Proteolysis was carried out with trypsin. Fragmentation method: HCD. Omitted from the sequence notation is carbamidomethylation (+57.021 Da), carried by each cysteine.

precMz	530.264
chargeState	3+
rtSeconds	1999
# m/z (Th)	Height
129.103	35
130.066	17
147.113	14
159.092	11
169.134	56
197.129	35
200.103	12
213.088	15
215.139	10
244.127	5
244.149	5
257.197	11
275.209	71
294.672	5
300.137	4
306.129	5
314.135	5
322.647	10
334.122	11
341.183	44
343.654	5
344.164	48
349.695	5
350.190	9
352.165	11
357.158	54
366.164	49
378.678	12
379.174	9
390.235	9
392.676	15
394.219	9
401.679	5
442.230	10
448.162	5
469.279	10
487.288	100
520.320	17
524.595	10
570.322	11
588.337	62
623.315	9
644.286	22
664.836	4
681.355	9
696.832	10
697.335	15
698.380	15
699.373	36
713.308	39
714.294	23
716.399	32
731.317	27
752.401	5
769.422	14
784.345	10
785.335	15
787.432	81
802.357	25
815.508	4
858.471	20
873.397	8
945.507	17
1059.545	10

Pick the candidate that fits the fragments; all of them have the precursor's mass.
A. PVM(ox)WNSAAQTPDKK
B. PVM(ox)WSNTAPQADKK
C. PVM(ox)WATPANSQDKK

It's A: PVM(ox)WNSAAQTPDKK. b and y ions that find a matching peak: 21 for A, 10 for B and 8 for C.

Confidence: 0.99
Annotated peaks:
ion	m/z
y1-H2O+	129.10
y1+	147.11
W immonium	159.09
a2+	169.13
b2+	197.13
internal AQ	200.10
internal PD	213.09
internal DK	244.13
y4++	244.15
y2-H2O+	257.20
y2+	275.21
y5++	294.67
internal M(ox)W-CO	306.13
internal TPD	314.14
internal M(ox)W	334.12
internal PDK	341.18
b3+	344.16
y6-H2O++	349.70
y6-NH3++	350.19
y3+	390.24
y7++	394.22
internal TPDK	442.23
y4-H2O+	469.28
y4+	487.29
precursor-NH3+++	524.60
y5-H2O+	570.32
y5+	588.34
y11++	623.32
b5+	644.29
y12-CH4SO++	664.84
y12++	696.83
y12++ 13C	697.34
y6-H2O+	698.38
y6-NH3+	699.37
b6-H2O+	713.31
b6-NH3+	714.29
y6+	716.40
b6+	731.32
y7-H2O+	769.42
b7-H2O+	784.35
b7-NH3+	785.34
y7+	787.43
b7+	802.36
y8+	858.47
b8+	873.40
y9+	945.51
y10+	1059.55